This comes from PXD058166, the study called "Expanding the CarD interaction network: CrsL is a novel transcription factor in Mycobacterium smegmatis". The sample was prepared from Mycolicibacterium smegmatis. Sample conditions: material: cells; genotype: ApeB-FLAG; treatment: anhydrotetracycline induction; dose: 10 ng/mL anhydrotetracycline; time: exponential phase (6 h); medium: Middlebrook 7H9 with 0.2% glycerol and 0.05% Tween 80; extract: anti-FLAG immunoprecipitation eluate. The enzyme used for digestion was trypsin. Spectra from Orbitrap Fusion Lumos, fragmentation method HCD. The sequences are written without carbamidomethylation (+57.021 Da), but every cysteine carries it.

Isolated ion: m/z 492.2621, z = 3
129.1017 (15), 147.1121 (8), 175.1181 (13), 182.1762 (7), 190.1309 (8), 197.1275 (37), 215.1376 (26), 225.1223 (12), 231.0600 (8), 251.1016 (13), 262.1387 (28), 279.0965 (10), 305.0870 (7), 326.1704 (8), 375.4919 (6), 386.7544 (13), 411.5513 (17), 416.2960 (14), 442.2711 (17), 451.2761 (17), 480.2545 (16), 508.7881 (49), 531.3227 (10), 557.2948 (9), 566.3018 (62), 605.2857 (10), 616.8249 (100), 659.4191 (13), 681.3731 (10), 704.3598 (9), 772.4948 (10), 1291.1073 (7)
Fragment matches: [(175.1181, "y1"), (215.1376, "a2"), (225.1223, "b2-H2O"), (231.0600, "internal DD"), (326.1704, "b3-H2O"), (386.7544, "y6++"), (411.5513, "y10+++"), (416.2960, "y3"), (442.2711, "y7-H2O++"), (451.2761, "y7++"), (508.7881, "y8++"), (531.3227, "y4"), (557.2948, "y9-H2O++"), (566.3018, "y9++"), (616.8249, "y10++"), (659.4191, "y5"), (772.4948, "y6")]
Peptide call: ELTDDELKDKLR
Assignment confidence: firm, 99%
Mods: none
Formula: C62H107N17O24
Calculated monoisotopic mass: 1473.7675 Da
Error: -2.0 ppm
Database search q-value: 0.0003
Source protein: Large ribosomal subunit protein uL29 (rpmC, A0QSD9)
Location: 12-23
Taxon: Mycolicibacterium smegmatis
Order not fixed by the main ion series: E1-L2, K10-L11